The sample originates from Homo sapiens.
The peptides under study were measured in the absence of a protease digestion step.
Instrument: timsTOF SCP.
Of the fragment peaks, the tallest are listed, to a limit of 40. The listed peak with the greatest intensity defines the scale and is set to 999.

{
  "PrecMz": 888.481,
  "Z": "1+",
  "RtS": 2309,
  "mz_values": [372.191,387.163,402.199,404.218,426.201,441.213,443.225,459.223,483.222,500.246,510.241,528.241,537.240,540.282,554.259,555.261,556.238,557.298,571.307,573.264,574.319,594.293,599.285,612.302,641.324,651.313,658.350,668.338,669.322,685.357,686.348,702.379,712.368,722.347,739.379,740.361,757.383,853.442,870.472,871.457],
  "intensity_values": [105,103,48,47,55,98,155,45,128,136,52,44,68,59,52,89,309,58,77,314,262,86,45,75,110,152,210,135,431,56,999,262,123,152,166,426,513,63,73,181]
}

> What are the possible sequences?
SVQSGNLAL [0.99]

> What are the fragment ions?
372.191 -> int(VQSG), 387.163 -> int(QSGN), 402.199 -> b4, 441.213 -> b5-H2O, 459.223 -> b5, 556.238 -> b6-NH3, 557.298 -> y6-NH3, 573.264 -> b6, 574.319 -> y6, 658.350 -> a7, 668.338 -> b7-H2O, 669.322 -> b7-NH3, 685.357 -> y7-NH3, 686.348 -> b7, 702.379 -> y7, 739.379 -> b8-H2O, 740.361 -> b8-NH3, 757.383 -> b8, 870.472 -> parent-H2O, 871.457 -> parent-NH3

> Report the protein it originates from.
Polypyrimidine tract-binding protein 1 (PTBP1, P26599), residues 156 to 164.

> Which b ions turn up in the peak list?
b4, b5, b6, b7 and b8.

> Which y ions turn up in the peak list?
y6 and y7.